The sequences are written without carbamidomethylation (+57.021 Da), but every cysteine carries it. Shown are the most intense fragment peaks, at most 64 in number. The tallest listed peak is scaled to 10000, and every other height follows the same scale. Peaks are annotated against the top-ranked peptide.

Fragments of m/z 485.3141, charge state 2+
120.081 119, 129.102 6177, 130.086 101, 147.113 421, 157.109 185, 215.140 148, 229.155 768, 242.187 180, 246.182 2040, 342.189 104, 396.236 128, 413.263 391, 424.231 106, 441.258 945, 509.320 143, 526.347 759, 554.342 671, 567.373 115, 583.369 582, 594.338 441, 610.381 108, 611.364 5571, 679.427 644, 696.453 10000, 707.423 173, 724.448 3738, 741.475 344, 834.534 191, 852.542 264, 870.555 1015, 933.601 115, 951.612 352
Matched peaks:
246.182 y2 +KV
342.189 b3 +RQG
441.258 b4 +V
554.342 b5 +I
611.364 b6 +G
724.448 b7 +I
852.542 b8 +K
229.155 y2-NH3
424.231 b4-NH3
594.338 b6-NH3
707.423 b7-NH3
834.534 b8-H2O
413.263 a4
526.347 a5
583.369 a6
696.453 a7
242.187 int. IK
Peptide call: RQGVIGIKV
Estimated confidence: 99%
Mods: none | Calculated monoisotopic mass: 968.6131 Da | Precursor error: +0.6 ppm | Protein: Small ribosomal subunit protein uS3 (rps-3, P48152) | Residues: 180-188 | Measured neutral mass: 968.614 Da | Termini: one end was not made by the enzyme | Stretches of unproven order: R1-G3

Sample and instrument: Sampled organism(s): Caenorhabditis elegans. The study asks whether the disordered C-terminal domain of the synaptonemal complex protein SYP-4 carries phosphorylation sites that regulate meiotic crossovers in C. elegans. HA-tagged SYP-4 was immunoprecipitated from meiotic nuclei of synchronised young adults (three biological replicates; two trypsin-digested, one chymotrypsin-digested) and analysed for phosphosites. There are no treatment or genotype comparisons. Protease used: chymotrypsin.